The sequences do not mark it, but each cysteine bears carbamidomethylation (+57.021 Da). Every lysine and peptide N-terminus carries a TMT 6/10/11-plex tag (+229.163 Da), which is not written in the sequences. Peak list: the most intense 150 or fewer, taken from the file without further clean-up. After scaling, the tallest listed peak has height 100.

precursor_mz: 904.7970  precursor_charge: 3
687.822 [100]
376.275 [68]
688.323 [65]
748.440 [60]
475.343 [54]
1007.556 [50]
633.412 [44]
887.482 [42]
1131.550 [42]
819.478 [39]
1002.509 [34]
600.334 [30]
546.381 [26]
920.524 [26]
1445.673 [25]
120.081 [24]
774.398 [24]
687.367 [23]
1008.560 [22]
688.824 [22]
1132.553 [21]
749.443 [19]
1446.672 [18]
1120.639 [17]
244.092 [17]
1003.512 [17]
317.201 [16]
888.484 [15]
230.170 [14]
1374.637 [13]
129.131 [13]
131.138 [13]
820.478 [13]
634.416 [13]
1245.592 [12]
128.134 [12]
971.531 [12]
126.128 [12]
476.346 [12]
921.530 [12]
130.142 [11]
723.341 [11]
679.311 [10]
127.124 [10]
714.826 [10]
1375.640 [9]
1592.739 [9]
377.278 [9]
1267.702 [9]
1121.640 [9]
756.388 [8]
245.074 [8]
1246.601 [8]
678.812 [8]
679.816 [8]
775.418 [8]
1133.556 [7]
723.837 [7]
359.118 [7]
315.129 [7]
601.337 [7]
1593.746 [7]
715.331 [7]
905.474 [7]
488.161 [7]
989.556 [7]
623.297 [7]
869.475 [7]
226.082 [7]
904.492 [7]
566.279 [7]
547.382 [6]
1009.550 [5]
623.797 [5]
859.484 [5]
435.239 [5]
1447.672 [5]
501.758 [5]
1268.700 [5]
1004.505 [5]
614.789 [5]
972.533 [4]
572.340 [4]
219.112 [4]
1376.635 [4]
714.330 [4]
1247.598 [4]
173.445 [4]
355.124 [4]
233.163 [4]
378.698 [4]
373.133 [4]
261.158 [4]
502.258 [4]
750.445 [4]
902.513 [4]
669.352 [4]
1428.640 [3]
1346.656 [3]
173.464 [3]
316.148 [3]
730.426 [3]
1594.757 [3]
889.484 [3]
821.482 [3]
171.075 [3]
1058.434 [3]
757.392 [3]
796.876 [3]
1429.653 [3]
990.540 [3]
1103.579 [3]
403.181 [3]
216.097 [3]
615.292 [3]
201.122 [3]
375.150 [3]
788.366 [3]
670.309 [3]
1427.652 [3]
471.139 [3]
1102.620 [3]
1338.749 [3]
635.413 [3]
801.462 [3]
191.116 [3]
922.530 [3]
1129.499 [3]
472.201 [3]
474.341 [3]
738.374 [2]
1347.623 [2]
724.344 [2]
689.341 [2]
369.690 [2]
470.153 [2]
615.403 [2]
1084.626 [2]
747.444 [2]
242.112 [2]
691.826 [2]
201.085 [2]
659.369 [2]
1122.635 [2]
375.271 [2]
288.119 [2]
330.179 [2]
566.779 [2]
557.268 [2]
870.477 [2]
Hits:
1. SPWSSLDENEAFLSTADSAVK 99%
Calculated monoisotopic mass: 2711.3696 Da; Mass error: -0.2 ppm; Explained intensity: 73%; Bond coverage: 19 of 20; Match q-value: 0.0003; Measured neutral mass: 2711.369 Da; Order not fixed by the main ion series: P2-W3
Fragment matches: 120.081 -> Imm-F, 126.128 -> tag reporter, 127.124 -> tag reporter, 128.134 -> tag reporter, 129.131 -> tag reporter, 130.142 -> tag reporter, 131.138 -> tag reporter, 191.116 -> internal AF-CO, 201.085 -> internal EA, 201.122 -> internal SL, 216.097 -> internal EN-CO, 219.112 -> internal AF, 226.082 -> internal EN-H2O, 230.170 -> tag ion, 233.163 -> internal FL-CO, 244.092 -> internal EN, 261.158 -> internal FL, 288.119 -> internal TAD, 315.129 -> internal NEA, 316.148 -> internal SLD, 317.201 -> b(1), 355.124 -> internal ENE-H2O, 359.118 -> internal DEN, 373.133 -> internal ENE, 375.150 -> internal STAD, 376.275 -> y(1), 377.278 -> y(1)+i, 403.181 -> internal SSLD, 472.201 -> internal LDEN, 475.343 -> y(2), 476.346 -> y(2)+i, 488.161 -> internal DENE, 546.381 -> y(3), 547.382 -> y(3)+i, 572.340 -> a(3), 600.334 -> b(3), 601.337 -> b(3)+i, 615.403 -> y(4)-H2O, 633.412 -> y(4), 634.416 -> y(4)+i, 659.369 -> a(4), 669.352 -> b(4)-H2O, 687.367 -> b(4), 730.426 -> y(5)-H2O, 748.440 -> y(5), 749.443 -> y(5)+i, 750.445 -> y(5)+2i, 756.388 -> b(5)-H2O, 757.392 -> b(5)-H2O+i, 774.398 -> b(5), 801.462 -> y(6)-H2O, 819.478 -> y(6), 820.478 -> y(6)+i, 821.482 -> y(6)+2i, 859.484 -> a(6), 869.475 -> b(6)-H2O, 870.477 -> b(6)-H2O+i, 887.482 -> b(6), 888.484 -> b(6)+i, 889.484 -> b(6)+2i, 902.513 -> y(7)-H2O, 920.524 -> y(7), 921.530 -> y(7)+i, 922.530 -> y(7)+2i, 1002.509 -> b(7), 1003.512 -> b(7)+i, 1007.556 -> y(8), 1008.560 -> y(8)+i, 1102.620 -> y(9)-H2O, 1120.639 -> y(9), 1121.640 -> y(9)+i, 1122.635 -> y(9)+2i, 1131.550 -> b(8), 1132.553 -> b(8)+i, 1133.556 -> b(8)+2i, 1245.592 -> b(9), 1246.601 -> b(9)+i, 1247.598 -> b(9)+2i, 1267.702 -> y(10), 1268.700 -> y(10)+i, 1338.749 -> y(11), 1374.637 -> b(10), 1375.640 -> b(10)+i, 1376.635 -> b(10)+2i, 1427.652 -> b(11)-H2O, 1428.640 -> b(11)-NH3, 1429.653 -> b(11)-NH3+i, 1445.673 -> b(11), 1446.672 -> b(11)+i, 1447.672 -> b(11)+2i, 1592.739 -> b(12), 1593.746 -> b(12)+i, 1594.757 -> b(12)+2i

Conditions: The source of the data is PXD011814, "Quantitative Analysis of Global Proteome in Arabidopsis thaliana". Species sampled: Arabidopsis thaliana. Recorded for this sample: material: seedling. The proteins underwent trypsin digestion. Spectra from Q Exactive, fragmentation method HCD.